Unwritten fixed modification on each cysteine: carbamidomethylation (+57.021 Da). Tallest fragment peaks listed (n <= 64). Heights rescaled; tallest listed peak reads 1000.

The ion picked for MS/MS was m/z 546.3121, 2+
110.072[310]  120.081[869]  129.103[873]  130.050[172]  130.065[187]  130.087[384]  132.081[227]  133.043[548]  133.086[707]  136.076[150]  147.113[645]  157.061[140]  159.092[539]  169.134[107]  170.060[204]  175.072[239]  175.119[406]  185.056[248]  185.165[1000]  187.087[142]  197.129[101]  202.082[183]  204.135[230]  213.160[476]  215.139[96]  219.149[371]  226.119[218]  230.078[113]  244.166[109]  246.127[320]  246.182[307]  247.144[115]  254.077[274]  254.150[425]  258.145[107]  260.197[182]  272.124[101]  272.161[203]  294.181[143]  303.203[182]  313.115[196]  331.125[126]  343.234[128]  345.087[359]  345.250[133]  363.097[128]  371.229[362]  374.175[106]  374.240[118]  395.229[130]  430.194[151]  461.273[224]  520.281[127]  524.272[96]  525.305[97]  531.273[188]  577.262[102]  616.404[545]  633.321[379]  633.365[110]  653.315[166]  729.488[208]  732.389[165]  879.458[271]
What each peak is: y1+ +K at 147.113, y2+ +G at 204.135, y3+ +V at 303.203, y4+ +A at 374.240, y5+ +S at 461.273, y7+ +GD at 633.321, y8+ +V at 732.389, y9+ +F at 879.458, b2+ +IV at 213.160, y1-H2O+ at 129.103, y1-NH3+ at 130.087, a2+ at 185.165, int(SAV) at 258.145, int(VGD) at 272.124, int(GDSA) at 331.125, immonium F at 120.081
Interpretation: IVFVGDSAVGK
Reliability: 99%
Bond coverage: 8 of 10
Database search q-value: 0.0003
Protein match: EF-hand calcium-binding domain-containing protein 4B (Cracr2a, Q3UP38)
Residues: 543-553
Neutral mass: 1090.610 Da
Order not fixed by the main ion series: I1-V2, G5-D6

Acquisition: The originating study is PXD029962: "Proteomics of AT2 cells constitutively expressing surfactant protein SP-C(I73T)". Organism(s): Mus musculus. Experimental condition: strain: C57BL/6J; material: isolated lung alveolar type 2 cells; genotype: Sftpc I73T knock-in (I73T/CreERT). The digesting enzyme was trypsin. Instrument: Q Exactive HF (fragmentation by HCD).